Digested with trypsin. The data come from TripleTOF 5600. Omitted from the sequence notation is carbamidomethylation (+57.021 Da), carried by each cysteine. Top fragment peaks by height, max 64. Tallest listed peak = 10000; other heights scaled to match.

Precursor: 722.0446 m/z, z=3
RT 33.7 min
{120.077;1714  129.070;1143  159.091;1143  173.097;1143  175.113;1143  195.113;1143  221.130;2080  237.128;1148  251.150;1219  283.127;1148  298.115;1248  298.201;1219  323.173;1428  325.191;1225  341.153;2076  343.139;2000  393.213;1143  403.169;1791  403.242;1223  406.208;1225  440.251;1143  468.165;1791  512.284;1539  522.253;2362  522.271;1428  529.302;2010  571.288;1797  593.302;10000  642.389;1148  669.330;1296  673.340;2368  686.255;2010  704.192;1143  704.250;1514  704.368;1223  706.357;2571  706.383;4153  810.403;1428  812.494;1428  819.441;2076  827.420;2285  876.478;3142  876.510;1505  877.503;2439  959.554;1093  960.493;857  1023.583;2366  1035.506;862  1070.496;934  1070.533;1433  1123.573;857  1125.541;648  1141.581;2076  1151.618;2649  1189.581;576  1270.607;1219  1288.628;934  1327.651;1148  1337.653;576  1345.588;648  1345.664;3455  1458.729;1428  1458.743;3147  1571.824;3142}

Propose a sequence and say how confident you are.
VGPSTGTNLWGAFGLLAEM[Oxidation]VK - 99%

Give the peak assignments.
y3: 393.213
y4: 522.253
y5: 593.302
y6: 706.383
y8: 876.478
y9²⁺: 512.284
y11: 1151.618
b9: 827.420
b11: 1070.533
b12: 1141.581
b13: 1288.628
b14: 1345.664
b15: 1458.743
b16: 1571.824
y5-CH4SO: 529.302
y6-CH4SO: 642.389
y8-CH4SO: 812.494
y9-CH4SO: 959.554
b4-H2O: 323.173
b9-NH3: 810.403
b12-H2O: 1123.573
b13-H2O: 1270.607
b14-H2O: 1327.651
immonium W: 159.091

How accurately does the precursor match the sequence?
The calculated m/z comes out at 722.0418, for an error of +3.9 ppm.

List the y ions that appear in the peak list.
y3, y4, y5, y6, y8, y9 and y11.

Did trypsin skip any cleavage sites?
No, none.